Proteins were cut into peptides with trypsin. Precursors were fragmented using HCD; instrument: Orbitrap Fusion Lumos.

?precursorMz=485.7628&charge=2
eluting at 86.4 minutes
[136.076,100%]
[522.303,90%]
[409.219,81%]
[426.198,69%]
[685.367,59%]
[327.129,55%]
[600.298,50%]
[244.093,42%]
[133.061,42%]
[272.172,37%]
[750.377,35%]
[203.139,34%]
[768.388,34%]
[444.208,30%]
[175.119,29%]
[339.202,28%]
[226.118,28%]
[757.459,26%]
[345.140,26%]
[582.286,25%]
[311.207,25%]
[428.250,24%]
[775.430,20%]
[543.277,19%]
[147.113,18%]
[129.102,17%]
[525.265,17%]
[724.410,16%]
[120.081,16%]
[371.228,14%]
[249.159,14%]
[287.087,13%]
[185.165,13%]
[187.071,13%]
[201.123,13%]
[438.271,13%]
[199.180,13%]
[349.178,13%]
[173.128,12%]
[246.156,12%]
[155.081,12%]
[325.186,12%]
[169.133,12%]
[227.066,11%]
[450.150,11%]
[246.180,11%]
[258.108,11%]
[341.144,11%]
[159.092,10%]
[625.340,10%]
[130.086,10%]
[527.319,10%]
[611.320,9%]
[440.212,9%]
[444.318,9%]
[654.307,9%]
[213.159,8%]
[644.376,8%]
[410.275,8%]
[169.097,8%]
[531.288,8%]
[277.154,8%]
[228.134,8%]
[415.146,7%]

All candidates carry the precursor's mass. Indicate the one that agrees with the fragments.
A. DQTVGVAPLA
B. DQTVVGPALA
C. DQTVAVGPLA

Best fit: B

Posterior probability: 0.99
Ions assigned:
| m/z | ion |
|---|---|
| 203.139 | y2+ |
| 226.118 | int GPA |
| 227.066 | b2-NH3+ |
| 244.093 | b2+ |
| 325.186 | int VGPA |
| 327.129 | b3-H2O+ |
| 339.202 | int GPAL |
| 345.140 | b3+ |
| 371.228 | y4+ |
| 426.198 | b4-H2O+ |
| 428.250 | y5+ |
| 444.208 | b4+ |
| 525.265 | b5-H2O+ |
| 527.319 | y6+ |
| 543.277 | b5+ |
| 582.286 | b6-H2O+ |
| 600.298 | b6+ |
| 750.377 | b8-H2O+ |
| 768.388 | b8+ |